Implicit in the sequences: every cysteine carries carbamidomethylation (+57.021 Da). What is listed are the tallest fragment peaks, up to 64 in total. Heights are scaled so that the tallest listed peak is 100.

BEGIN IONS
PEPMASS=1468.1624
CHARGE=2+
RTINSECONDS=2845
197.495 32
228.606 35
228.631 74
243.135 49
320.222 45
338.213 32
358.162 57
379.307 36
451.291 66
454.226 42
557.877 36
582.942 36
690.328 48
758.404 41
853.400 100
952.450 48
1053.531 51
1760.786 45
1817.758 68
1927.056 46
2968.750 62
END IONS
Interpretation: [Gln->pyro-Glu]-QLIIEDPYYGNDSDFETVYQQCVR
Estimated probability: 0.90
Mods: cyclisation to pyroglutamate on the N-terminus
Precursor error: +2.9 ppm
Source protein: Low molecular weight phosphotyrosine protein phosphatase (ACP1, P24666)
Location: 125-148
Assignments:
- 690.328: y5
- 853.400: y6
- 952.450: y7
- 1053.531: y8
- 1760.786: y14
- 1817.758: y15
- 338.213: b3
- 451.291: b4
- 243.135: internal IE
- 358.162: internal IED

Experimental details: Biological source: Homo sapiens. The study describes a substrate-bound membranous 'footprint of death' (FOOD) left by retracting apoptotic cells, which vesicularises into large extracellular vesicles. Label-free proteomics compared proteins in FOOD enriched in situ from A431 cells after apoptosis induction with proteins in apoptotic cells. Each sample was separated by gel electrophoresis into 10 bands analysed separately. Experimental condition: strain: A431; treatment: BH3-mimetic cocktail (ABT-737 plus S63845); dose: 2.5 µM ABT-737, 0.5 µM S63845. Proteins were cut into peptides with trypsin. MS/MS on Orbitrap Eclipse, fragmentation by HCD.